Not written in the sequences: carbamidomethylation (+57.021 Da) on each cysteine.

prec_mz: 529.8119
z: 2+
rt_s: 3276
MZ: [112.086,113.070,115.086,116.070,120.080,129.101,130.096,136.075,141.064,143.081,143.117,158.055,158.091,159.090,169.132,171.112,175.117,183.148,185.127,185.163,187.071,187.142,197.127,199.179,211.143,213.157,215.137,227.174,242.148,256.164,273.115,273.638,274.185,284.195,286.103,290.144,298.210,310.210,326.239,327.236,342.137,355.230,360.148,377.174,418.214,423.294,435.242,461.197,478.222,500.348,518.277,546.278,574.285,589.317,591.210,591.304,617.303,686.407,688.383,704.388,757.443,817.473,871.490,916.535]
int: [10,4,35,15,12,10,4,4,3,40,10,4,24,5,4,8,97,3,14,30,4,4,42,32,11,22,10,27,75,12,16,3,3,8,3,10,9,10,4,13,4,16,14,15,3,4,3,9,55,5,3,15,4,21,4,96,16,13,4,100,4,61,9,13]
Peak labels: 704.388 y6, 175.117 y1, 591.304 y5, 242.148 b3, 817.473 y7, 478.222 y4, 197.127 internal LT-H2O, 143.081 b2, 115.086 a2, 199.179 internal LL-CO, 185.163 internal VL-CO, 227.174 internal LL, 158.091 y1-NH3, 213.157 internal VL, 273.115 y2-NH3, 355.230 b4, 377.174 y3, 360.148 y3-NH3, 327.236 a4, 916.535 y8, 112.086 R-NH3 immonium, 290.144 y2, 215.137 internal LT, 143.117 internal AV-CO, 461.197 y4-NH3, 171.112 internal AV, 284.195 internal AVL, 326.239 internal VLL, 187.142 internal LT-CO
First choice: AAVLLLTSDR
P(correct): 0.99
Other possibilities: none
PTMs: none; Theoretical neutral mass: 1057.6132 Da; Backbone bonds with an ion: 8 of 9; Source protein: ATP synthase gamma chain (atpG, Q9K4D4); Residues: 77-86; Organism: Streptomyces coelicolor

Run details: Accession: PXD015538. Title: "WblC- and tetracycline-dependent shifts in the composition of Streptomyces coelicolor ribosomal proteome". Species: Streptomyces coelicolor A3(2). Experimental condition: strain: A3(2); material: 70S ribosome fraction; genotype: wblC deletion mutant; treatment: tetracycline; dose: 0.25 µg/ml; time: 2 h. enzyme=trypsin. Spectra were recorded on Q Exactive using HCD fragmentation.